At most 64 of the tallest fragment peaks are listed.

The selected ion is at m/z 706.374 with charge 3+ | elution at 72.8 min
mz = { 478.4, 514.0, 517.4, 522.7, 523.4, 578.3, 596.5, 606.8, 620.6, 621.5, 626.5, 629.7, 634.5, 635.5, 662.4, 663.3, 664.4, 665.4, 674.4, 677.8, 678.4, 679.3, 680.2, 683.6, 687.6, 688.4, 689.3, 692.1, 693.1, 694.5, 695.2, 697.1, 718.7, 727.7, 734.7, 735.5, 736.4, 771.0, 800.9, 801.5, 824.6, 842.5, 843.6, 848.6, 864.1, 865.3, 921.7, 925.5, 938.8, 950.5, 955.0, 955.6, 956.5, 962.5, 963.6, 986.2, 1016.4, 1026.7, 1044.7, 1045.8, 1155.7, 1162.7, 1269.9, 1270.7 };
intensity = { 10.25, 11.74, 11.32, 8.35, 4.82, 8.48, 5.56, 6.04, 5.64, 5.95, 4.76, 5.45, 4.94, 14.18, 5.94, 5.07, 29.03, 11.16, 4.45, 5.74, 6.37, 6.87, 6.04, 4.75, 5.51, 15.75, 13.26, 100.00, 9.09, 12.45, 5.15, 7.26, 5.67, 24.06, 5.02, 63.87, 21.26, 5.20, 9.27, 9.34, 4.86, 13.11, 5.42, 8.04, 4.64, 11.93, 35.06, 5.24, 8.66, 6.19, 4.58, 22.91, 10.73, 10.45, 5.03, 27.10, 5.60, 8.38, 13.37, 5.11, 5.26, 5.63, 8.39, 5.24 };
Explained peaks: b9++ (478.4); b10++ (514.0); y4 (517.4); b11++ (578.3); b12++ (635.5); y5 (664.4); y5 isotope (665.4); b13++ (692.1); b14++ (727.7); y6 (735.5); y6 isotope (736.4); b15++ (800.9); b8 (842.5); b8 isotope (843.6); y7 (848.6); b16++ (865.3); b17++ (921.7); b9 (955.6); b9 isotope (956.5); y8 (962.5); y8 isotope (963.6); b18++ (986.2); b10 (1026.7); b11 (1155.7); y10 (1162.7)
Rank 1: SPSIESQLIAENIAFQLEK, 99%
Formula: C94H153N23O32
Monoisotopic mass: 2116.1052 Da
Precursor neutral mass: 2116.100 Da
Residues whose order the peaks leave open: S1-L8

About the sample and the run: Sample details: run type: fraction series; organism: Methanosaeta and Candidatus Velamenicoccus archaeovorus (enrichment culture); material: cells; medium: methanogenic medium with limonene as carbon source; fraction: gel slice 10. Proteins were subjected to digestion with trypsin. For these measurements the instrument was LTQ Orbitrap Velos and fragmentation was done by CID. Fragment m/z values are accurate only to about 0.5.